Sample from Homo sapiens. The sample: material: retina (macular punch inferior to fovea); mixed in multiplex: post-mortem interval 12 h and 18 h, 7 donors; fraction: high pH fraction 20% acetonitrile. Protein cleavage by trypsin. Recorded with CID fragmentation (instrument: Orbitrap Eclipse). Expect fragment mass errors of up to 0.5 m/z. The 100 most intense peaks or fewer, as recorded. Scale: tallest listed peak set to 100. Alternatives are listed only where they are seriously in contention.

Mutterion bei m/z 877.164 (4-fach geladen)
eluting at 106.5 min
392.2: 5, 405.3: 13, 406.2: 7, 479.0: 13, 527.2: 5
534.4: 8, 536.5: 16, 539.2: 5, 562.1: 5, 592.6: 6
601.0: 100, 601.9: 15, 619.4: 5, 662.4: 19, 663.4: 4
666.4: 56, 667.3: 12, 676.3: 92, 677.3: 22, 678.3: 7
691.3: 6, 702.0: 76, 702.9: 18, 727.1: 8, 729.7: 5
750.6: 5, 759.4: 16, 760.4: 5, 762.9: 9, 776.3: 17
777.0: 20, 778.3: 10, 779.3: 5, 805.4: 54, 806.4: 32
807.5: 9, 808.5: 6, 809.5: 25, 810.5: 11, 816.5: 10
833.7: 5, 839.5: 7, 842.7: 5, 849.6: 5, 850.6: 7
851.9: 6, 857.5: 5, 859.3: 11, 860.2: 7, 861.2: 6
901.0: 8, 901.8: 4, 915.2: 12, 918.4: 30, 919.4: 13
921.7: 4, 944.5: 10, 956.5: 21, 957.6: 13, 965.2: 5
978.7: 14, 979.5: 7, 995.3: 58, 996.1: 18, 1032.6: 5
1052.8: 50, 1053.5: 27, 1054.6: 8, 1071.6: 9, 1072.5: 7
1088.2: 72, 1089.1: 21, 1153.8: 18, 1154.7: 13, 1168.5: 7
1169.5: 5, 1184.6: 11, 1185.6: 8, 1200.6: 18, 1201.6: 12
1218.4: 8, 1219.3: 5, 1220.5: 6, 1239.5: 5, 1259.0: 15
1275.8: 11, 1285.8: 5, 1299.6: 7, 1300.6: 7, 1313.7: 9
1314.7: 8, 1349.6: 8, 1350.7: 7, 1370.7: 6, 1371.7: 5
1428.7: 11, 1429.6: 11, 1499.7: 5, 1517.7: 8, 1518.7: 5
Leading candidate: (tmtpro)-TQQFFDEMADPDLLEESSSLLEPSEMGR
How sure: 0.99
Modified residues: a TMTpro tag on the N-terminus | Chemical formula: C144[13C]7H234N34[15N]2O55S2 | Monoisotopic mass: 3504.6237 Da | Intensity explained: 63% | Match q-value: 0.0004 | Protein's organism: Homo sapiens | Observed mass: 3504.627 Da | Order not fixed by the main ion series: T1-Q2, P11-L14, E15-L20, P23-R28
Peak labels: 405.3 b4(2+) | 534.4 b2 | 601.0 b7(2+) | 662.4 b3 | 663.4 b3 13C | 666.4 b8(2+) | 676.3 y6 | 677.3 y6 13C | 702.0 b9(2+) | 776.3 y14(2+) | 805.4 y7 | 806.4 y7 13C | 809.5 b4 | 810.5 b4 13C | 918.4 y8 | 919.4 y8 13C | 956.5 b5 | 957.6 b5 13C | 978.7 b14(2+) | 995.3 y18(2+) | 1052.8 y19(2+) | 1053.5 b6-H2O | 1071.6 b6 | 1072.5 b6 13C | 1088.2 y20(2+) | 1153.8 y21(2+) | 1200.6 b7 | 1201.6 b7 13C | 1275.8 y23(2+) | 1313.7 b8-H2O | 1314.7 b8-H2O 13C | 1499.7 b10-H2O | 1517.7 b10 | 1518.7 b10 13C